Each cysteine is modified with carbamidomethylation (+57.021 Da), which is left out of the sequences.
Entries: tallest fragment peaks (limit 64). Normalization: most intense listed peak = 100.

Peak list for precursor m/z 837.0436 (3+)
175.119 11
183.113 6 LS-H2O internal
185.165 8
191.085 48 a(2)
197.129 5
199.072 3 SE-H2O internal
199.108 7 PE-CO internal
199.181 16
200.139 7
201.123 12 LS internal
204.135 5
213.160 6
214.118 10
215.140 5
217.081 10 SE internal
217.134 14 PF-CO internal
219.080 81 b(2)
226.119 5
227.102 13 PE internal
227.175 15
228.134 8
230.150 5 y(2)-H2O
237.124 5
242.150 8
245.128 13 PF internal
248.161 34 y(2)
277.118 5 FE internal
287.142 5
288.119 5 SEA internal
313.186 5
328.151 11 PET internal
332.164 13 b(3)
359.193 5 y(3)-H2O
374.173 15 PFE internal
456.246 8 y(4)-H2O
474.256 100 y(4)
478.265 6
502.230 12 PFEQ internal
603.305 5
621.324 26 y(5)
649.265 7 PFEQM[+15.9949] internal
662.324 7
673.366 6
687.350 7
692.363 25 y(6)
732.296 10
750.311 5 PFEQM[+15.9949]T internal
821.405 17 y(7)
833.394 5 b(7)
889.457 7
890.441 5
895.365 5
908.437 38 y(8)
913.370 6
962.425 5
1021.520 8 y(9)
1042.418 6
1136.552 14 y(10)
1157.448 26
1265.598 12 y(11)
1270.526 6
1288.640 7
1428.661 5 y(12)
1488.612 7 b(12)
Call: SMIPFEQM[+15.9949]TYEDLSEAFPETK [confident, 99%]
Molecular formula: C111H165N23O39S2
Theoretical neutral mass: 2508.1076 Da
Error: +0.5 ppm
Matched intensity: 71%
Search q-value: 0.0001

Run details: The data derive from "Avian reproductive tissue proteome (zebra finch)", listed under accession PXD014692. This sample is of Taeniopygia guttata origin. Sample conditions: run type: fraction series; extract: RIPA buffer protein extract, SDS-PAGE in-gel tryptic digest. The proteins had been digested by trypsin. The peptide ions were fragmented by HCD; the mass spectrometer was Q Exactive.